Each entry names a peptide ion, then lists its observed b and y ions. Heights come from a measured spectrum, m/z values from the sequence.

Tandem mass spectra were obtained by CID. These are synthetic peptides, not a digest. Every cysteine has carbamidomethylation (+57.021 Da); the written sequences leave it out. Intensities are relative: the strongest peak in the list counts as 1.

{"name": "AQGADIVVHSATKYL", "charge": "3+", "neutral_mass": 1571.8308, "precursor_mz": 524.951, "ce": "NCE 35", "peak_list": [[200.103,0.05,"b2"],[410.222,0.01,"y7^2"],[459.756,0.02,"y8^2"],[509.290,0.02,"y9^2"],[565.832,0.02,"y10^2"],[623.346,0.05,"y11^2"],[658.864,0.05,"y12^2"],[682.377,0.01,"y6"],[687.375,1.00,"y13^2"],[721.375,0.01,"b14^2"]]}

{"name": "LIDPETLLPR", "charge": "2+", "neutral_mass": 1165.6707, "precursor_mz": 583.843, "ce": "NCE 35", "peak_list": [[227.175,0.35,"b2"],[272.172,0.20,"y2"],[300.197,0.02,"y5^2"],[342.202,0.59,"b3"],[364.719,0.04,"y6^2"],[385.256,0.27,"y3"],[413.245,0.29,"y7^2"],[439.255,0.05,"b4"],[470.759,0.61,"y8^2"],[498.340,0.10,"y4"],[527.301,0.37,"y9^2"],[568.298,0.22,"b5"],[599.388,0.11,"y5"],[669.345,0.02,"b6"],[728.430,0.06,"y6"],[782.429,0.21,"b7"],[825.483,0.77,"y7"],[895.513,0.17,"b8"],[940.510,1.00,"y8"],[1053.594,0.06,"y9"]]}

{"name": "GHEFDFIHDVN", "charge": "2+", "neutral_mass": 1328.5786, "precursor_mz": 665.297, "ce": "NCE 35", "peak_list": [[195.088,0.07,"b2"],[232.129,0.02,"y2"],[324.130,0.13,"b3"],[347.156,0.02,"y3"],[372.687,0.02,"y6^2"],[471.199,0.05,"b4"],[484.215,0.25,"y4"],[492.222,0.12,"b8^2"],[549.736,0.59,"b9^2"],[568.256,0.04,"y9^2"],[586.226,0.27,"b5"],[597.299,0.10,"y5"],[599.270,1.00,"b10^2"],[733.294,0.08,"b6"],[744.367,0.15,"y6"],[846.378,0.30,"b7"],[859.394,0.10,"y7"],[983.437,0.14,"b8"],[1006.463,0.22,"y8"],[1098.464,0.08,"b9"],[1135.505,0.26,"y9"],[1197.532,0.05,"b10"]]}

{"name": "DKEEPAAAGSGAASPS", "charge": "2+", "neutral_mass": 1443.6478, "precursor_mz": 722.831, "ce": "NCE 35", "peak_list": [[203.103,0.03,"y2"],[244.129,0.02,"b2"],[290.135,0.11,"y3"],[361.172,0.01,"y4"],[373.172,0.04,"b3"],[432.209,0.02,"y5"],[435.204,0.02,"b9^2"],[489.230,0.08,"y6"],[502.214,0.24,"b4"],[576.262,0.12,"y7"],[578.267,0.05,"b13^2"],[599.267,0.10,"b5"],[621.784,0.15,"b14^2"],[633.284,0.42,"y8"],[665.318,0.14,"y15^2"],[670.304,0.36,"b6"],[704.321,0.86,"y9"],[741.341,0.28,"b7"],[775.358,0.13,"y10"],[812.378,0.49,"b8"],[846.395,0.03,"y11"],[869.400,0.08,"b9"],[943.448,0.39,"y12"],[956.432,0.12,"b10"],[1013.453,0.03,"b11"],[1072.491,0.05,"y13"],[1084.491,0.09,"b12"],[1155.528,0.37,"b13"],[1201.533,0.07,"y14"],[1242.560,1.00,"b14"]]}

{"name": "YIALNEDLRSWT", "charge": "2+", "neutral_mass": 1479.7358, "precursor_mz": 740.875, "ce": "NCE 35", "peak_list": [[277.155,0.08,"b2"],[306.145,0.03,"y2"],[348.192,0.12,"b3"],[393.177,0.03,"y3"],[461.276,0.05,"b4"],[544.790,0.03,"b9^2"],[549.278,0.22,"y4"],[567.283,0.05,"y9^2"],[575.319,0.08,"b5"],[588.306,0.09,"b10^2"],[602.801,0.11,"y10^2"],[659.344,0.09,"y11^2"],[662.362,0.11,"y5"],[681.346,1.00,"b11^2"],[704.361,0.17,"b6"],[777.389,0.13,"y6"],[819.388,0.08,"b7"],[906.432,0.13,"y7"],[932.472,0.08,"b8"],[1020.474,0.34,"y8"],[1088.573,0.30,"b9"],[1133.559,0.12,"y9"],[1175.605,0.22,"b10"],[1204.596,0.33,"y10"]]}

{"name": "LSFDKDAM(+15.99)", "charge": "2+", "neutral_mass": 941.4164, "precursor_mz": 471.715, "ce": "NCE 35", "peak_list": [[166.053,0.04,"y1"],[201.123,0.30,"b2"],[237.090,0.03,"y2"],[352.117,0.02,"y3"],[371.657,0.23,"y6^2"],[415.173,0.05,"y7^2"],[463.219,0.34,"b4"],[480.212,0.06,"y4"],[591.314,0.02,"b5"],[595.239,0.22,"y5"],[706.341,0.03,"b6"],[742.308,1.00,"y6"],[777.378,0.09,"b7"],[829.340,0.19,"y7"]]}

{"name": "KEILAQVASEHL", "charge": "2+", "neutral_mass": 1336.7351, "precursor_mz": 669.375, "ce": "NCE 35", "peak_list": [[258.145,0.16,"b2"],[269.161,0.28,"y2"],[371.229,0.25,"b3"],[398.203,0.06,"y3"],[427.261,0.03,"b8^2"],[427.722,0.01,"y8^2"],[484.313,0.30,"b4"],[485.235,0.48,"y4"],[535.298,0.02,"b10^2"],[540.806,0.03,"y10^2"],[555.350,0.31,"b5"],[556.273,0.69,"y5"],[603.828,1.00,"b11^2"],[605.327,0.04,"y11^2"],[655.341,0.40,"y6"],[683.409,0.15,"b6"],[782.477,0.34,"b7"],[783.400,0.41,"y7"],[853.514,0.36,"b8"],[854.437,0.92,"y8"],[940.546,0.09,"b9"],[967.521,0.56,"y9"],[1069.589,0.46,"b10"],[1080.605,0.50,"y10"],[1206.648,0.01,"b11"],[1209.647,0.44,"y11"]]}

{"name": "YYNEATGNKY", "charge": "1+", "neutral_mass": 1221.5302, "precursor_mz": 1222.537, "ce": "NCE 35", "peak_list": [[424.219,0.03,"y3"],[441.177,0.05,"b3"],[481.241,0.16,"y4"],[570.219,0.14,"b4"],[582.288,0.46,"y5"],[641.257,0.10,"b5"],[653.325,0.45,"y6"],[742.304,0.15,"b6"],[782.368,0.31,"y7"],[799.326,0.13,"b7"],[896.411,1.00,"y8"],[913.369,0.36,"b8"],[1041.464,0.52,"b9"],[1059.474,0.32,"y9"]]}

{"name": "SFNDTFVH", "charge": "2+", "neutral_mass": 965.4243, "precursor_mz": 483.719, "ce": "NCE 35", "peak_list": [[156.077,0.02,"y1"],[235.108,0.30,"b2"],[255.145,0.02,"y2"],[349.151,0.02,"b3"],[366.669,0.04,"y6^2"],[402.214,0.08,"y3"],[440.203,0.06,"y7^2"],[464.178,0.06,"b4"],[503.261,0.12,"y4"],[565.225,0.03,"b5"],[618.288,0.18,"y5"],[732.331,1.00,"y6"],[811.362,0.01,"b7"]]}

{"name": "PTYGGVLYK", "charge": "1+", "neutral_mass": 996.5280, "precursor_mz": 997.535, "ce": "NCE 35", "peak_list": [[310.176,0.04,"y2"],[362.171,0.07,"b3"],[419.193,0.07,"b4"],[423.260,0.27,"y3"],[476.214,0.10,"b5"],[522.329,0.09,"y4"],[575.282,0.80,"b6"],[579.350,0.18,"y5"],[636.372,0.46,"y6"],[688.366,1.00,"b7"],[799.435,0.76,"y7"],[851.430,0.86,"b8"],[900.483,0.15,"y8"]]}

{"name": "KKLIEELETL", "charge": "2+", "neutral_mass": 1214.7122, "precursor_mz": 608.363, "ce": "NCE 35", "peak_list": [[233.150,0.27,"y2"],[257.197,0.05,"b2"],[362.192,0.04,"y3"],[370.281,0.06,"b3"],[371.229,0.02,"b6^2"],[427.771,0.02,"b7^2"],[475.276,0.04,"y4"],[483.365,0.30,"b4"],[492.292,0.17,"b8^2"],[542.816,1.00,"b9^2"],[612.408,0.11,"b5"],[733.361,0.09,"y6"],[741.451,0.19,"b6"],[846.445,0.04,"y7"],[854.535,0.30,"b7"],[959.530,0.03,"y8"],[983.577,0.75,"b8"],[1084.625,0.09,"b9"],[1087.625,0.06,"y9"]]}